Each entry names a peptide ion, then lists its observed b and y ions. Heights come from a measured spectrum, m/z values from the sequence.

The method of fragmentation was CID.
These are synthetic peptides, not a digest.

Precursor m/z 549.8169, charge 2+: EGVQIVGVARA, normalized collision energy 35
(473.283, 100) "y5+"; (572.352, 86) "y6+"; (317.193, 36) "y3+";
(505.293, 36) "b10++"; (685.436, 28) "y7+"; (626.351, 25) "b6+";
(813.494, 25) "y8+"; (527.282, 19) "b5+"; (416.262, 14) "y4+";
(782.441, 13) "b8+"; (246.156, 10) "y2+"; (286.140, 7) "b3+";
(414.198, 7) "b4+"; (456.785, 6) "y9++"; (683.372, 6) "b7+";
(853.478, 6) "b9+"; (407.251, 5) "y8++"; (485.296, 3) "y10++";
(187.071, 2) "b2+"

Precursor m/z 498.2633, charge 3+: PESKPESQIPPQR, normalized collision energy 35
(633.844, 100) "y11++"; (442.230, 62) "b4+"; (249.145, 61) "y4++";
(698.365, 46) "y12++"; (400.230, 38) "y3+"; (883.416, 25) "b8+";
(610.367, 24) "y5+"; (996.500, 24) "b9+"; (227.103, 23) "b2+";
(175.119, 12) "y1+"; (526.280, 12) "y9++"; (668.325, 11) "b6+";
(314.135, 9) "b3+"; (303.178, 7) "y2+"; (369.716, 5) "y6++";
(378.182, 5) "b7++"; (659.836, 5) "b12++"; (738.426, 5) "y6+";
(1051.553, 5) "y9+"; (547.280, 4) "b10++"; (590.328, 4) "y10++";
(755.357, 4) "b7+"; (825.458, 4) "y7+"; (305.687, 3) "y5++";
(200.619, 2) "y3++"; (539.282, 2) "b5+"; (413.233, 1) "y7++";
(477.754, 1) "y8++"

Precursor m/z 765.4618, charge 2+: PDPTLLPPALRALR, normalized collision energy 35
(659.422, 100) "y12++"; (893.568, 4) "y8+"; (447.288, 2) "y8++";
(637.356, 2) "b6+"

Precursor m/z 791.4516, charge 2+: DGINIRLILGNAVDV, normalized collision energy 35
(1008.620, 100) "b9+"; (625.864, 80) "b12++"; (675.399, 73) "b13++";
(895.536, 63) "b8+"; (687.367, 47) "y7+"; (732.912, 44) "b14++";
(733.938, 37) "y14++"; (574.283, 32) "y6+"; (782.452, 25) "b7+";
(1179.684, 23) "b11+"; (1250.722, 16) "b12+"; (669.368, 13) "b6+";
(1065.641, 10) "b10+"; (590.346, 7) "b11++"; (1069.636, 7) "y10+";
(1349.790, 7) "b13+"; (332.182, 6) "y3+"; (403.219, 5) "y4+";
(513.267, 5) "b5+"; (913.535, 5) "y9+"; (705.427, 4) "y13++";
(286.140, 3) "b3+"; (517.262, 3) "y5+"; (648.885, 3) "y12++";
(233.113, 2) "y2+"; (400.183, 2) "b4+"; (504.814, 2) "b9++";
(533.324, 2) "b10++"; (1182.720, 2) "y11+"; (1296.763, 2) "y12+";
(800.451, 1) "y8+"

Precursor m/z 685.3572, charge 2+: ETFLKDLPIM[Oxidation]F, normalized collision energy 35
(523.258, 100) "y4+"; (847.456, 58) "b7+"; (602.818, 32) "b10++";
(313.122, 18) "y2+"; (1057.593, 14) "b9+"; (879.464, 10) "y7+";
(570.312, 7) "y9++"; (472.758, 5) "b8++"; (491.250, 4) "b4+";
(992.549, 4) "y8+"; (1139.617, 4) "y9+"; (636.343, 3) "y5+";
(751.370, 3) "y6+"; (231.098, 2) "b2+"; (378.166, 2) "b3+";
(426.206, 2) "y3+"; (529.300, 2) "b9++"; (619.345, 2) "b5+";
(734.372, 2) "b6+"; (944.509, 1) "b8+"

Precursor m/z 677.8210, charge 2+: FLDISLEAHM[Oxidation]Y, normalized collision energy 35
(866.371, 100) "y7+"; (376.187, 56) "b3+"; (1094.482, 56) "y9+";
(666.255, 38) "y5+"; (779.339, 37) "y6+"; (537.213, 32) "y4+";
(466.175, 26) "y3+"; (979.455, 19) "y8+"; (261.160, 18) "b2+";
(587.284, 18) "b10++"; (489.271, 16) "b4+"; (576.303, 15) "b5+";
(818.429, 11) "b7+"; (889.467, 8) "b8+"; (329.117, 7) "y2+";
(689.387, 7) "b6+"; (1026.526, 6) "b9+"; (490.231, 4) "y8++";
(513.766, 3) "b9++"; (547.745, 3) "y9++"; (1173.561, 3) "b10+";
(604.287, 2) "y10++"

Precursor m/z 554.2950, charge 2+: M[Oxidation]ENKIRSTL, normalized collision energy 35
(476.283, 100) "y4+"; (589.367, 79) "y5+"; (416.256, 71) "y7++";
(488.748, 71) "b8++"; (831.505, 64) "y7+"; (717.462, 43) "y6+";
(394.708, 29) "b6++"; (519.223, 29) "b4+"; (277.085, 21) "b2+";
(391.128, 21) "b3+"; (438.224, 21) "b7++"; (480.777, 21) "y8++";
(632.307, 21) "b5+"

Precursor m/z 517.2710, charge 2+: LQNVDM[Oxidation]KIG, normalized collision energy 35
(479.755, 100) "b8++"; (792.392, 88) "y7+"; (242.150, 42) "b2+";
(579.281, 36) "y5+"; (845.419, 28) "b7+"; (455.261, 22) "b4+";
(464.254, 20) "y4+"; (423.213, 18) "b7++"; (678.349, 16) "y6+";
(570.288, 14) "b5+"; (717.324, 12) "b6+"; (356.193, 10) "b3+";
(460.729, 10) "y8++"; (317.218, 6) "y3+"; (189.123, 4) "y2+"

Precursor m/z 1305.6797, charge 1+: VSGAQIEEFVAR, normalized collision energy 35
(621.336, 100) "y5+"; (492.293, 99) "y4+"; (863.462, 38) "y7+";
(961.463, 20) "b9+"; (1119.579, 20) "y10+"; (556.309, 14) "b6+";
(1062.558, 11) "y9+"; (685.352, 10) "b7+"; (814.394, 9) "b8+";
(991.521, 7) "y8+"; (443.225, 6) "b5+"; (750.378, 6) "y6+";
(1060.531, 5) "b10+"; (1131.568, 3) "b11+"; (1206.611, 1) "y11+"